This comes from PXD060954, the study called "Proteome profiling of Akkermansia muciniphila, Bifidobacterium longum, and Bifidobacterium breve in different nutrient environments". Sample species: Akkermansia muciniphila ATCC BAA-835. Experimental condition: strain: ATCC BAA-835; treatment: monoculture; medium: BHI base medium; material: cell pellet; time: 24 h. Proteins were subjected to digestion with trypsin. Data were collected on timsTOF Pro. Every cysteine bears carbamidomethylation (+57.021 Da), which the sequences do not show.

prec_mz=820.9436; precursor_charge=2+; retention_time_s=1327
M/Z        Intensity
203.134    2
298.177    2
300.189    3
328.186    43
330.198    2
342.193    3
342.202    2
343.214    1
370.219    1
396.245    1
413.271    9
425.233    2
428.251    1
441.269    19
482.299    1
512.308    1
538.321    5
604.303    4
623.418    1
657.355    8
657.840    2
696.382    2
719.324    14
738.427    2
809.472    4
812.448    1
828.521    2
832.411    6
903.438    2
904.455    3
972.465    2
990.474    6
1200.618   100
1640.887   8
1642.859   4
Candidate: VDIIPISALN[Deamidated]GDGISR (confidence 98%)
Modified residues: deamidation on N10
Precursor mass error: -3.3 ppm
Bonds covered: 8 of 15
Protein match: GTPase Obg (obg, B2UQ30)
Location: 320-335
Protein's organism: Akkermansia muciniphila
Measured neutral mass: 1639.873 Da
Assignments:
ion	m/z
internal PIS	298.177
a3	300.189
b3	328.186
internal DII	342.202
a4	413.271
b4	441.269
internal PISAL	482.299
b5	538.321
y6	604.303
y13++	657.355
y7	719.324
b7	738.427
b8	809.472
y8	832.411
y9	903.438
y10-H2O	972.465
y10	990.474
y12	1200.618
precursor	1640.887